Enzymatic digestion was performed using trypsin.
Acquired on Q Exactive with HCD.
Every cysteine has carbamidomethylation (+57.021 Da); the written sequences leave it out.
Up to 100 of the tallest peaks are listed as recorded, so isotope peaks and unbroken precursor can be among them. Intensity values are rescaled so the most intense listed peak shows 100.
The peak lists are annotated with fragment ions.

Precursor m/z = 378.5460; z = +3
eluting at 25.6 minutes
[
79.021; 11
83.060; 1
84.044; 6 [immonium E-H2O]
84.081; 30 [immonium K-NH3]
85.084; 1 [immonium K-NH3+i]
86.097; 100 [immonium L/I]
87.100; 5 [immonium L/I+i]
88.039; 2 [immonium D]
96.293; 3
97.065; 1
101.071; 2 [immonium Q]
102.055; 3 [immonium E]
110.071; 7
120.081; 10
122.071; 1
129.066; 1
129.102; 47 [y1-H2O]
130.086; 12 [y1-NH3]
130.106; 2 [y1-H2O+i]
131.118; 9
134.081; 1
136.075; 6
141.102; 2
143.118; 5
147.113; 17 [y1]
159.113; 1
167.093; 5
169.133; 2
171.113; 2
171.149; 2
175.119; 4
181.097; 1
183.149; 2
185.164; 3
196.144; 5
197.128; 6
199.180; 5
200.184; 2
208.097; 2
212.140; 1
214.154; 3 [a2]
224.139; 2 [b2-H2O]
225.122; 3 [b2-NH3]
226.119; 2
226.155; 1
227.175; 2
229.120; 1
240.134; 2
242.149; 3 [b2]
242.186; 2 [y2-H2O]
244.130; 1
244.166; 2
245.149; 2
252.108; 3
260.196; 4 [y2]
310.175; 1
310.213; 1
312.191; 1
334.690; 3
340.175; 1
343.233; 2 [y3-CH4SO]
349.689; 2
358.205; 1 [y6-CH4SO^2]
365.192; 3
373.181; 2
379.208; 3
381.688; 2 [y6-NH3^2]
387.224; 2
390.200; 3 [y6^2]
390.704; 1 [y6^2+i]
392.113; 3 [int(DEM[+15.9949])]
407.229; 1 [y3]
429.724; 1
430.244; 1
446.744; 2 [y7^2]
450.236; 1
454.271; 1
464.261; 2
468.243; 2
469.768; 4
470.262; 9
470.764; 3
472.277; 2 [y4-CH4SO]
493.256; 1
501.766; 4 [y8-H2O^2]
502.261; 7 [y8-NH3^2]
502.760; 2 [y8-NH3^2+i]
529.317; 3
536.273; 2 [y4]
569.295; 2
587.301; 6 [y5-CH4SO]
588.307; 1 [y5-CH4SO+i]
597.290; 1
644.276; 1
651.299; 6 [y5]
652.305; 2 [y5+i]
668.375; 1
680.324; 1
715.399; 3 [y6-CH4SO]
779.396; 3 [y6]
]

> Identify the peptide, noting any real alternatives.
{"LQLKDEM[+15.9949]LK": 0.99}

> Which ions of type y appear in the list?
y1, y2, y3, y4, y5, y6 and y7.

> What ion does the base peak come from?
The annotation at m/z 86.097 is immonium L/I, which stands for the immonium ion of leucine or isoleucine.

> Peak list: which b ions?
b2.

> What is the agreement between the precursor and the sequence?
The calculated value is m/z 378.5460, and the resulting error is 0.0 ppm.